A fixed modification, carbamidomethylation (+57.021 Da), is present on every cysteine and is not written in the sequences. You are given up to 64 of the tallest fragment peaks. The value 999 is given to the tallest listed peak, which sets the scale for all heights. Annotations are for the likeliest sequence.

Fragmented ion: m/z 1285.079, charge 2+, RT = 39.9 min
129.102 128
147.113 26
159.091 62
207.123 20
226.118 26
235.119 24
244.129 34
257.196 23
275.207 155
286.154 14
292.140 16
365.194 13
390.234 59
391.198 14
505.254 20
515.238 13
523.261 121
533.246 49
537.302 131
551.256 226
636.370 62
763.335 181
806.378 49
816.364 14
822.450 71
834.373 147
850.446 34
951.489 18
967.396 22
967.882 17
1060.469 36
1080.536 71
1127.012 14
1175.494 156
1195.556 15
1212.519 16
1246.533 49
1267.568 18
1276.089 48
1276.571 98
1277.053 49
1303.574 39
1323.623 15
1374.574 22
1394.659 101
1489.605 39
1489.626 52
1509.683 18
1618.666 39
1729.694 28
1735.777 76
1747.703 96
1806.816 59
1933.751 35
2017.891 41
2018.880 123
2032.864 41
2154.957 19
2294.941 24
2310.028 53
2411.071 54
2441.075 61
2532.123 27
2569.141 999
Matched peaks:
147.113,y1+
275.207,y2+
390.234,y3+
537.302,y4+
636.370,y5+
822.450,y6+
951.489,y7+
1080.536,y8+
1195.556,y9+
1323.623,y11+
1394.659,y12+
1509.683,y13+
1735.777,y15+
1806.816,y16+
2018.880,y18+
1127.012,y20++
2310.028,y21+
2411.071,y22+
551.256,b6+
763.335,b8+
834.373,b9+
1060.469,b11+
1175.494,b12+
1246.533,b13+
1489.626,b16+
1618.666,b17+
1747.703,b18+
967.396,b19++
2032.864,b20+
2294.941,b22+
129.102,y1-H2O+
257.196,y2-H2O+
533.246,b6-H2O+
816.364,b9-H2O+
1729.694,b18-H2O+
523.261,a6+
806.378,a9+
1276.571,parent-NH3++
2569.141,parent+
207.123,internal-PH-CO
235.119,internal-PH
244.129,internal-DK
286.154,internal-WV
292.140,internal-GPH
391.198,internal-FDK
159.091,immonium W
Ranking:
* ASTGPHPDAPEDAGADEEWVFDKK (0.99)
Modified residues: none | Share of listed intensity explained: 88% | Cleavages seen: 18 of 23 | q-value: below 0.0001 | Species: Mus musculus | Precursor neutral mass: 2568.143 Da

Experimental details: The sample was prepared from Mus musculus. Sample details: material: heart. Protein digestion was performed with trypsin. Instrument = Q Exactive.